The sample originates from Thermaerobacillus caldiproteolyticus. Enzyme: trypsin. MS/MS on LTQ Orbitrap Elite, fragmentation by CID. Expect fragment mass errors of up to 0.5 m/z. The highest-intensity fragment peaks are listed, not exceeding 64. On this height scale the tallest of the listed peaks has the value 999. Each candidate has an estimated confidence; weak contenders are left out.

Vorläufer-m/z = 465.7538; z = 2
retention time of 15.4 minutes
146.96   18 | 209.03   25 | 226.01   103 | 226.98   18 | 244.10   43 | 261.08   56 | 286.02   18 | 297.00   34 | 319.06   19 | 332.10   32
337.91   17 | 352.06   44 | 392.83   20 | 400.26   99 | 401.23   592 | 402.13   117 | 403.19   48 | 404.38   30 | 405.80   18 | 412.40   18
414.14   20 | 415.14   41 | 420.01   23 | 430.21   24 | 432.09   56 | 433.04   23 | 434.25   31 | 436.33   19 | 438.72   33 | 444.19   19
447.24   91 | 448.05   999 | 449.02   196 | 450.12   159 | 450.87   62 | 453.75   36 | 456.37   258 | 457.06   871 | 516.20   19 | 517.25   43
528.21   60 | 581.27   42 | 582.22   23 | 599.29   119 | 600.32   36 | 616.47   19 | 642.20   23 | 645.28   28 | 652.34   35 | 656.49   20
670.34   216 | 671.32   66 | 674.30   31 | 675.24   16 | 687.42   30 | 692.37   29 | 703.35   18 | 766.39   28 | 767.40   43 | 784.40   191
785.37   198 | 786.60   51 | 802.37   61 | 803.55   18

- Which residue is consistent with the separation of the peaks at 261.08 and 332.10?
  Here the gap is 71.02, a match for alanine (A) with its residue mass of 71.04.

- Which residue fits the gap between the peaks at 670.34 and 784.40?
  Difference 114.06, in line with asparagine (N) (residue mass 114.04).

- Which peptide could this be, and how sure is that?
  EREIAANK (very high)

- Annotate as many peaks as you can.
  precursor-H2O^2 457.06, y7^2 401.23, b6 670.34, b7 784.40, b5 599.29, b6 iso1 671.32, b4 528.21, y2 261.08, b7-NH3 767.40, y2-NH3 244.10, b5-H2O 581.27, b3 415.14, b5 iso1 600.32, b6-H2O 652.34, y3 332.10, b7-H2O 766.39, y6 645.28

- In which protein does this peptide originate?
  Large ribosomal subunit protein uL29 (rpmC, A0A7V9Z9W6), residues 59 to 66.